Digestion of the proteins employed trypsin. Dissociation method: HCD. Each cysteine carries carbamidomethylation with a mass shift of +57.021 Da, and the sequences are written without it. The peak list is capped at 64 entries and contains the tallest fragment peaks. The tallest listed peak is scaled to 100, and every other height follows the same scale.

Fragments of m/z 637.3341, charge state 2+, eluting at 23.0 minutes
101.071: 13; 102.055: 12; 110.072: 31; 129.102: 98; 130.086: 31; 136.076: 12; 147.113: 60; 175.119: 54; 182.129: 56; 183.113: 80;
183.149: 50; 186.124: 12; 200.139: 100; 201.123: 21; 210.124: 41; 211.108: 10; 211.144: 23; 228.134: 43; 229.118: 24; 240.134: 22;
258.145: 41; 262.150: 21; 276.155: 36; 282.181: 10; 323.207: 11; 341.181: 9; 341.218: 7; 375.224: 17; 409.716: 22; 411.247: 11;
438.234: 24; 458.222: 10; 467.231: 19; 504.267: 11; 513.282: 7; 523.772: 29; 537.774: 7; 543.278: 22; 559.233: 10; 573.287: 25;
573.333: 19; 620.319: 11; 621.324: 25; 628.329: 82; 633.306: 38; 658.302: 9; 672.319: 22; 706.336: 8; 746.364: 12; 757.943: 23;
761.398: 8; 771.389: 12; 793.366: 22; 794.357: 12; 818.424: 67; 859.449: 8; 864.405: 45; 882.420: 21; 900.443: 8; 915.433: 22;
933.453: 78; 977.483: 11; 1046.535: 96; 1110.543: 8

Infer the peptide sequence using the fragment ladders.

The precursor's neutral mass is 1272.654 Da, given m/z 637.3341 and charge 2+.

Series: y; read from: C-terminus; start: water plus a proton (19.018):
y1 147.113: +128.095 = K
y2 276.155: +129.042 = E
y3 375.224: +99.069 = V
y4 504.267: +129.043 = E
y5 633.306: +129.039 = E
y6 761.398: +128.092 = K
y7 818.424: +57.026 = G
y8 933.453: +115.029 = D
y9 1046.535: +113.082 = L/I
Interval from the last y ion to the full peptide (MH+): 227.13 = perhaps A + R, or L/I + N, or Q + V (order unknown)

b fragments, read from the N-terminus, starting with one proton (1.007):
b2 228.134: +227.127 = perhaps A + R, or L/I + N, or Q + V (order unknown)
b3 341.218: +113.084 = L/I

Partial sequence: <227.127>LDGKEEVEK. L stands for leucine or isoleucine, which have the same mass.

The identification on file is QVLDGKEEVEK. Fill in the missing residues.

The gap of 227.127 is QV, calculated 227.127.
Peptide mass: 1272.656 Da (calculated).

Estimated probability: 99%
Ion assignments: 101.071 a1; 102.055 immonium E; 129.102 y1-H2O; 130.086 y1-NH3; 147.113 y1; 186.124 internal GK; 200.139 a2; 201.123 internal LD-CO; 210.124 b2-H2O; 211.108 b2-NH3; 228.134 b2; 229.118 internal LD; 258.145 y2-H2O; 276.155 y2; 323.207 b3-H2O; 341.218 b3; 375.224 y3; 409.716 y7++; 438.234 b4-H2O; 458.222 y8-H2O++; 467.231 y8++; 504.267 y4; 523.772 y9++; 628.329 precursor-H2O++; 633.306 y5; 761.398 y6; 818.424 y7; 882.420 b8-NH3; 915.433 y8-H2O; 933.453 y8; 1046.535 y9